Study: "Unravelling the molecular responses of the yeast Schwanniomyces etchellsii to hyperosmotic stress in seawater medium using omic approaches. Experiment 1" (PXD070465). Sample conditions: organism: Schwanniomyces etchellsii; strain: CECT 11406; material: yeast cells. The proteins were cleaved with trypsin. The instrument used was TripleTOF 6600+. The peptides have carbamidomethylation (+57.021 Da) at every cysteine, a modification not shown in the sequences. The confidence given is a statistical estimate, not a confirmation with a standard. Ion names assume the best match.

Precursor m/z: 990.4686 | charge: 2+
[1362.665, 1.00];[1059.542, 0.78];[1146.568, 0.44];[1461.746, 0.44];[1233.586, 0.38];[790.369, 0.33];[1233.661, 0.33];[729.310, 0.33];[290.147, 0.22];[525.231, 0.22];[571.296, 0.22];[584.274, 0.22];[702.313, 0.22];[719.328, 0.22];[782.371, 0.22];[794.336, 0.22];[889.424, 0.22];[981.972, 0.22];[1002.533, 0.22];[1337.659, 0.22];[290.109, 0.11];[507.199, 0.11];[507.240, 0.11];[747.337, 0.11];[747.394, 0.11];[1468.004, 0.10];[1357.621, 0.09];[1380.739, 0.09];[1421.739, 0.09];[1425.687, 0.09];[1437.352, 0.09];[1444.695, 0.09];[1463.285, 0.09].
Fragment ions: y2 +DR 290.147, y7 719.328, y8 +A 790.369, y9 +V 889.424, y10 +L 1002.533, y11 +G 1059.542, y12 +S 1146.568, y13 +S 1233.586, y14 +E 1362.665, y15 +V 1461.746, b8 747.337, y7-NH3 702.313, y15-NH3 1444.695, b8-H2O 729.310, b16-H2O 1357.621, p-NH3^2+ 981.972
Proposed sequence: TMGAGTVESSGLVAGGESVDR 99%
PTMs: none; Molecular formula: C79H134N24O33S; Precursor error: -2.0 ppm; Intensity explained: 67%; Backbone bonds with an ion: 10 of 20; Measured neutral mass: 1978.923 Da; Stretches of unproven order: T1-T6, G15-V19, D20-R21